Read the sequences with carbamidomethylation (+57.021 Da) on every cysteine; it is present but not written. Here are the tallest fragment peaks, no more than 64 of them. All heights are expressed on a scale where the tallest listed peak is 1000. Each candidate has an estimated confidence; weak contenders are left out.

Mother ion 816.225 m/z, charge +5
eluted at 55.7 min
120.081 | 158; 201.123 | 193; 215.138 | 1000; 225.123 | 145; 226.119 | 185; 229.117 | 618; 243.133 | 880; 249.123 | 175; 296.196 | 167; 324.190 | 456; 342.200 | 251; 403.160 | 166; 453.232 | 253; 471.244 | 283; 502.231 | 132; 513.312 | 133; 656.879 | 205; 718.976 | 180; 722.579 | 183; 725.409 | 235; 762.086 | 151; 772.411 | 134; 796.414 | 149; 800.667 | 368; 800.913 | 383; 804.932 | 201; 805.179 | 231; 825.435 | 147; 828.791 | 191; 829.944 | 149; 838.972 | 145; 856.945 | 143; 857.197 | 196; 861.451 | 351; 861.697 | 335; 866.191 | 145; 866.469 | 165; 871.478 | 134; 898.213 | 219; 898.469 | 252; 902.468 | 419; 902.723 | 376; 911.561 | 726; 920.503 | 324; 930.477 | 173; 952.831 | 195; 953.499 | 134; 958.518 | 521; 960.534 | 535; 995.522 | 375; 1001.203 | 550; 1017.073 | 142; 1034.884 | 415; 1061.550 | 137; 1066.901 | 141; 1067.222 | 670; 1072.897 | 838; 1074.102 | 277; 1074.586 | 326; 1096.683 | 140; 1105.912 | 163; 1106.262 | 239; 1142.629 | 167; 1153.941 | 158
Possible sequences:
- EIVEFGSVNTQNFQSLHNIGSVVQHSEGKPLNVTVIR (near certain, 99%)
Modifications: none
Formula: C179H286N52O57
Calculated mass: 4076.1079 Da
Cleavages seen: 21 of 36
Species: Homo sapiens
Measured neutral mass: 4076.089 Da
Order not shown by the fragments: E1-I2, G6-S7, S15-L16, G20-V22, V23-Q24, S26-E27, G28-K29, P30-R37
Peaks accounted for: 120.081 -> immonium F, 201.123 -> SL internal, 215.138 -> a2, 225.123 -> b2-H2O, 229.117 -> VE internal, 243.133 -> b2, 324.190 -> b3-H2O, 342.200 -> b3, 453.232 -> b4-H2O, 471.244 -> b4, 656.879 -> y12(2+), 725.409 -> y13(2+), 762.086 -> y21(3+), 828.791 -> y23(3+), 838.972 -> y15(2+), 871.478 -> y24(3+), 911.561 -> y8, 920.503 -> y25(3+), 958.518 -> y26(3+), 960.534 -> y18(2+), 1001.203 -> y27(3+), 1017.073 -> y19(2+), 1034.884 -> y28(3+), 1072.897 -> y29(3+), 1074.102 -> y20(2+), 1096.683 -> y10, 1105.912 -> y30(3+), 1142.629 -> y21(2+), 1153.941 -> y32(3+)

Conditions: This one is from Homo sapiens. The experiment used HCD for fragmentation.